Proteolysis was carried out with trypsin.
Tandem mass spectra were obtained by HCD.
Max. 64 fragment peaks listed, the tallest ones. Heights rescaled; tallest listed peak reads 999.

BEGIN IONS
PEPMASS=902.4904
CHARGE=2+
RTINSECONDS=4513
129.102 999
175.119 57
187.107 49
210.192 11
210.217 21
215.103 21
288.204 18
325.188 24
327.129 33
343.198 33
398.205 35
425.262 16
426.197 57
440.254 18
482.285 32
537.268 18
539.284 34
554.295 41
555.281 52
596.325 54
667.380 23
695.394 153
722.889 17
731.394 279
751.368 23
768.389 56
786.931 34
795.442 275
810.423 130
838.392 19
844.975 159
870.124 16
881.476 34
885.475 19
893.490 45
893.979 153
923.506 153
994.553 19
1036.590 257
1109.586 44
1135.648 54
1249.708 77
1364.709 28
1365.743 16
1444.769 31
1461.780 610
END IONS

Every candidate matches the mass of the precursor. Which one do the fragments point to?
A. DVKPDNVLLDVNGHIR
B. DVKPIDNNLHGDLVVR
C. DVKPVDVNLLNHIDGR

A. For the b and y ions, the match counts are 23 for A, 9 for B and 10 for C.

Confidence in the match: confident, 99%
Identified fragments:
175.119: y1+
288.204: y2+
425.262: y3+
482.285: y4+
596.325: y5+
695.394: y6+
810.423: y7+
923.506: y8+
1036.590: y9+
1135.648: y10+
1249.708: y11+
1461.780: y13+
731.394: y13++
795.442: y14++
844.975: y15++
215.103: b2+
343.198: b3+
440.254: b4+
555.281: b5+
768.389: b7+
881.476: b8+
994.553: b9+
1109.586: b10+
786.931: y14-NH3++
325.188: b3-H2O+
537.268: b5-H2O+
751.368: b7-NH3+
187.107: a2+
893.490: p-H2O++
893.979: p-NH3++
327.129: internal PDN
426.197: internal PDNV
539.284: internal PDNVL